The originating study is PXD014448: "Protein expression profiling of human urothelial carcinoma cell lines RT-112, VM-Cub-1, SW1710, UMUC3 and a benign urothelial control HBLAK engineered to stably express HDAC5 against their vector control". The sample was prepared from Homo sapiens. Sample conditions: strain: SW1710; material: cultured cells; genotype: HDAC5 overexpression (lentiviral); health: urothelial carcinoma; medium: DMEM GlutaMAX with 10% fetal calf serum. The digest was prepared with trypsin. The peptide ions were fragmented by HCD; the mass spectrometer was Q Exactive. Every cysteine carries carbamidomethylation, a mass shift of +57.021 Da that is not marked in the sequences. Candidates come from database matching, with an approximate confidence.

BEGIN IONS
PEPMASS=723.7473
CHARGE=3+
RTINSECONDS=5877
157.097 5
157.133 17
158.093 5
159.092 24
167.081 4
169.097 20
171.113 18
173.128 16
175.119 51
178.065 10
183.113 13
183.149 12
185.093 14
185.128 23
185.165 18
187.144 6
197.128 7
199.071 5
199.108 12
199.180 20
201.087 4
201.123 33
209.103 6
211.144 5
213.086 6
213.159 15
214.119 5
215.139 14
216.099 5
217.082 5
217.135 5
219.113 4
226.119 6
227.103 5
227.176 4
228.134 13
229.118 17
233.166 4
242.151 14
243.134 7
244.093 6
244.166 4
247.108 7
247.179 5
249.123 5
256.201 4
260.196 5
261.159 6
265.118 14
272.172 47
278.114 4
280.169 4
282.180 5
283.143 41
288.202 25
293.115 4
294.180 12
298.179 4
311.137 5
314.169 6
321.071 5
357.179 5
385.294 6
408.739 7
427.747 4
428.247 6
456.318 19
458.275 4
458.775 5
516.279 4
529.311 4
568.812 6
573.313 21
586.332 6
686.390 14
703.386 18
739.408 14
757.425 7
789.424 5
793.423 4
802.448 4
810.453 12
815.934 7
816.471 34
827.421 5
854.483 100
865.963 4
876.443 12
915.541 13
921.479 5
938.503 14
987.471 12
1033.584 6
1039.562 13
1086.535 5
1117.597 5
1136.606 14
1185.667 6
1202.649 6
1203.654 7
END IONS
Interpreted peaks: y1 175.119, y6 573.313, y7 686.390, y8 757.425, y9 854.483, y9++ 427.747, b2 209.103, b7 703.386, b8 816.471, b8++ 408.739, b9 915.541, b9++ 458.275, b12 1202.649, y1-NH3 158.093, y12-NH3 1136.606, y12-NH3++ 568.812, int(GLG) 228.134, int(ALG) 242.151, int(AIP) 282.180, b12 isotope 1203.654
Candidate peptides:
* AHPQGLVLVTDAIPALGLGNGR	0.99
Modifications: none
Elemental formula: C96H161N29O28
Precursor error: +6.2 ppm
Cleavages seen: 10 of 21
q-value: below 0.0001
Protein match: N-acetylglucosamine-6-phosphate deacetylase (AMDHD2, Q9Y303)
Location: 284-305
Precursor neutral mass: 2168.220 Da
Order not fixed by the main ion series: A1-H2, P3-V7, T10-A12, G17-G21